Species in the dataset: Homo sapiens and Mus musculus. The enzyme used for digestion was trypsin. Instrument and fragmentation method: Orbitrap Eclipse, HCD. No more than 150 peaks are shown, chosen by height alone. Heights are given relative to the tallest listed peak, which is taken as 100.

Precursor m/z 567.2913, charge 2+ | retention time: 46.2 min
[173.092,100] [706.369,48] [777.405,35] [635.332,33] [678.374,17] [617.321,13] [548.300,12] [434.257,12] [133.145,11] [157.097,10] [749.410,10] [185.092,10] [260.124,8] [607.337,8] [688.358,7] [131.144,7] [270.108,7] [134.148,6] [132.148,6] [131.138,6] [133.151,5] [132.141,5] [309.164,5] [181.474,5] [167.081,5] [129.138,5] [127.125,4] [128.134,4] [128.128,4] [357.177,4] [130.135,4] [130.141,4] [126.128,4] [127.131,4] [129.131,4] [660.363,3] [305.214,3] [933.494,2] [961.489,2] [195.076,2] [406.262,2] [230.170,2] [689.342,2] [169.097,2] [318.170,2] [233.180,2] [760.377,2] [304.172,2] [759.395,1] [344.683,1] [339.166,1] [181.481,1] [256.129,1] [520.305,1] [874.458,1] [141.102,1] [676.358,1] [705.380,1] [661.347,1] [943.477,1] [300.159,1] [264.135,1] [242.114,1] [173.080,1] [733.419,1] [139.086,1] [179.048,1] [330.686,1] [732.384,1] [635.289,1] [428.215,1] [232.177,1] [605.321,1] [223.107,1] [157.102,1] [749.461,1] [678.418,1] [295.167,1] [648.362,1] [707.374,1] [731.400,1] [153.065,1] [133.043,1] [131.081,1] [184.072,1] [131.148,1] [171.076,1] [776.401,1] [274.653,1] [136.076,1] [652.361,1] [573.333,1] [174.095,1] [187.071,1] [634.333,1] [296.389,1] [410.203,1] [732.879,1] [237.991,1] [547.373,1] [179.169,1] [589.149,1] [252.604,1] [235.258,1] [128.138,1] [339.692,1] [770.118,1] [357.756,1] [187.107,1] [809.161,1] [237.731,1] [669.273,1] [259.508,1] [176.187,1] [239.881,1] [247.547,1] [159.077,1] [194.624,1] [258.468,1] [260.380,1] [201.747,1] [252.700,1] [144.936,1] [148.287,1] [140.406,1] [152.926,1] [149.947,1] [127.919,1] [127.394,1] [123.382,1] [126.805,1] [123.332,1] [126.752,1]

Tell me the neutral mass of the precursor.
A neutral mass of 1132.568 Da follows from (m/z − 1.00728) × 2.

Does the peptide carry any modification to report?
Yes. What should be reported: a TMTpro tag on the N-terminus.

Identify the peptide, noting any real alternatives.
[TMTpro]-ENSAAPSPG
Estimated confidence: high, 99%

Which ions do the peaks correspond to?
173.092,y2
706.369,b4
777.405,b5
635.332,b3
678.374,a4
617.321,b3-H2O
548.300,b2
434.257,b1
133.145,reporter ion
157.097,internal PS-CO
749.410,a5
185.092,internal PS
260.124,y3
607.337,a3
688.358,b4-H2O
131.144,reporter ion
134.148,reporter ion
132.148,reporter ion
131.138,reporter ion
133.151,reporter ion
132.141,reporter ion
167.081,internal PS-H2O
129.138,reporter ion
127.125,reporter ion
128.134,reporter ion
128.128,reporter ion
357.177,y4
130.135,reporter ion
130.141,reporter ion
126.128,reporter ion
127.131,reporter ion
129.131,reporter ion
305.214,cleaved tag
933.494,a7
961.489,b7
406.262,a1
689.342,b4-NH3
169.097,internal AP
760.377,b5-NH3
759.395,b5-H2O
339.166,y4-H2O
256.129,internal APS
520.305,a2
874.458,b6
141.102,internal AP-CO
943.477,b7-H2O
242.114,y3-H2O
428.215,y5
707.374,b4+i
131.081,internal SA-CO
131.148,reporter ion
174.095,y2+i
410.203,y5-H2O
128.138,reporter ion
159.077,internal SA